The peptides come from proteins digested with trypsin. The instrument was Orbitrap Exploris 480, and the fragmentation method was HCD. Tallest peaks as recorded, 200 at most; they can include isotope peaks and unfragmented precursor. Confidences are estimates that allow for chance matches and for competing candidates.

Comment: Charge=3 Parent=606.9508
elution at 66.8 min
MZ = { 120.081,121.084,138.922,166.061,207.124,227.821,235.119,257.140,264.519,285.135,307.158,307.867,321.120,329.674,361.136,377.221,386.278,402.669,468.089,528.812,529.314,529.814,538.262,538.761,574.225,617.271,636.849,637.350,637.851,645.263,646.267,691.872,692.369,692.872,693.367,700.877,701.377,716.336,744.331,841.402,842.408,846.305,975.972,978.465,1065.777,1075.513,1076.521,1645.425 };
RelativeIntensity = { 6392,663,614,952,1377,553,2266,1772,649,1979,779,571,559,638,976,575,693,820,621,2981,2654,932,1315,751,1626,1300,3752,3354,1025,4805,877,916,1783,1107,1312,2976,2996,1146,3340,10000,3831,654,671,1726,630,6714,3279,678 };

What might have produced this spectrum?
HFSSDAVPHPRFYC(cam)V [almost certain, 99%]

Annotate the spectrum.
| m/z | ion |
|---|---|
| 841.402 | y6 |
| 978.465 | y7 |
| 285.135 | b2 |
| 574.225 | b5 |
| 645.263 | b6 |
| 744.331 | b7 |
| 257.140 | a2 |
| 617.271 | a6 |
| 716.336 | a7 |
| 207.124 | internal PH-CO |
| 235.119 | internal PH |
| 361.136 | internal SSDA |
| 120.081 | Imm-F |
| 121.084 | Imm-F+i |
| 646.267 | b6+i |
| 842.408 | y6+i |

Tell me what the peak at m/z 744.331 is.
What appears at m/z 744.331 is b7, namely the first 7 residues (HFSSDAV), charge 1+.

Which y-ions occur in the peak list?
y6 and y7.